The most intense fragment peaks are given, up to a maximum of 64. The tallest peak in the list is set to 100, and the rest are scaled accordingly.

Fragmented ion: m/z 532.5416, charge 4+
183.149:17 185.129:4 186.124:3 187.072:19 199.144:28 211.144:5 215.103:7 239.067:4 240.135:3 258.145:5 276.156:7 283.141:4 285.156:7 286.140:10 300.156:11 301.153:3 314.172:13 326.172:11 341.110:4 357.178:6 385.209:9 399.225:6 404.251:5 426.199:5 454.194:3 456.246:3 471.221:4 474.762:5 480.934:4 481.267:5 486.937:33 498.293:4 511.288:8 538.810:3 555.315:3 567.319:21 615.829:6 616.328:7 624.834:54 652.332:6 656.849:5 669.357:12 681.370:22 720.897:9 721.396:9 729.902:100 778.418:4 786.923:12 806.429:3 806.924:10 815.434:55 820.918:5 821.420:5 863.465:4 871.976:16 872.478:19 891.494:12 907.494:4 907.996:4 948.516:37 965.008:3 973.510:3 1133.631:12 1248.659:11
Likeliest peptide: VVDALGNPIDGKGPINYKEK (prob. 0.99)
Mods: none
Calculated mass: 2126.1372 Da
Precursor mass error: +0.1 ppm
Neutral mass: 2126.137 Da
Residues the ladder does not order: P8-I9, P14-N16, E19-K20
Identified fragments: PI-CO internal (183.149) | AL internal (185.129) | GK internal (186.124) | DA internal (187.072) | b2 (199.144) | PI internal (211.144) | VD internal (215.103) | y2-H2O (258.145) | y2 (276.156) | LGN internal (285.156) | VDA internal (286.140) | DAL internal (300.156) | DGK internal (301.153) | b3 (314.172) | PID internal (326.172) | DALG internal (357.178) | b4 (385.209) | VDAL internal (399.225) | y3 (404.251) | y8++ (474.762) | y13+++ (486.937) | b5 (498.293) | PIDGK internal (511.288) | y9++ (538.810) | b6 (555.315) | y4 (567.319) | y11-H2O++ (615.829) | y11-H2O++ isotope (616.328) | y11++ (624.834) | b7-NH3 (652.332) | b7 (669.357) | y13-H2O++ (720.897) | y13-H2O++ isotope (721.396) | y13++ (729.902) | y14++ (786.923) | y15-H2O++ (806.429) | y15-NH3++ (806.924) | y15++ (815.434) | y16-NH3++ (863.465) | y16++ (871.976) | y16++ isotope (872.478) | y7 (891.494) | y17++ (907.494) | y17++ isotope (907.996) | y8 (948.516) | y18++ (965.008) | y10 (1133.631) | y11 (1248.659)

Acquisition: Organism of origin: Thermochaetoides thermophila. Proteins were proteolysed with trypsin. Instrument: Orbitrap Fusion Lumos (fragmentation by HCD).